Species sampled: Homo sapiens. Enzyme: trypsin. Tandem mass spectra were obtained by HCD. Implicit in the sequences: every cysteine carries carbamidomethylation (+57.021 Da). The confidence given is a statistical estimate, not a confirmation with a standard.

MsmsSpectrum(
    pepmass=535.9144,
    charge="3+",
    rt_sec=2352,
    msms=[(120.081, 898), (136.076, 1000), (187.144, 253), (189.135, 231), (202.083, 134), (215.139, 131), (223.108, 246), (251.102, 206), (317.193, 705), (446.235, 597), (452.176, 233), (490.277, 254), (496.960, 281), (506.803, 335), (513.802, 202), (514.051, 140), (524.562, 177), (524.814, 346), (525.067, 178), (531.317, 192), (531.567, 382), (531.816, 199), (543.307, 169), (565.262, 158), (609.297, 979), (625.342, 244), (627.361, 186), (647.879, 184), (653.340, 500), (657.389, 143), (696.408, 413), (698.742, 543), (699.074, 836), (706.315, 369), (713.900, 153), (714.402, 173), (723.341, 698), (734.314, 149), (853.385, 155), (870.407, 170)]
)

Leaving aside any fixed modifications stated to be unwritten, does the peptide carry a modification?
Yes, the peptide is modified: methylation on R13.

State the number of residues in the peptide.
13 amino acid residues.

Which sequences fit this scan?
YSSNLGNFNYEQR[Methyl], near certain

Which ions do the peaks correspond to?
y1 +R[Methyl] (189.135), y2 +Q (317.193), y3 +E (446.235), y4 +Y (609.297), y5 +N (723.341), y6 +F (870.407), b2 +YS (251.102), b4 +SN (452.176), b5 +L (565.262), y5-NH3 (706.315), y6-NH3 (853.385), a2 (223.108), internal SN (202.083), imm F (120.081), imm Y (136.076)

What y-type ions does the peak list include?
y1, y2, y3, y4, y5 and y6.

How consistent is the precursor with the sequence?
theoretical_mz=535.9146; error=-0.4 ppm.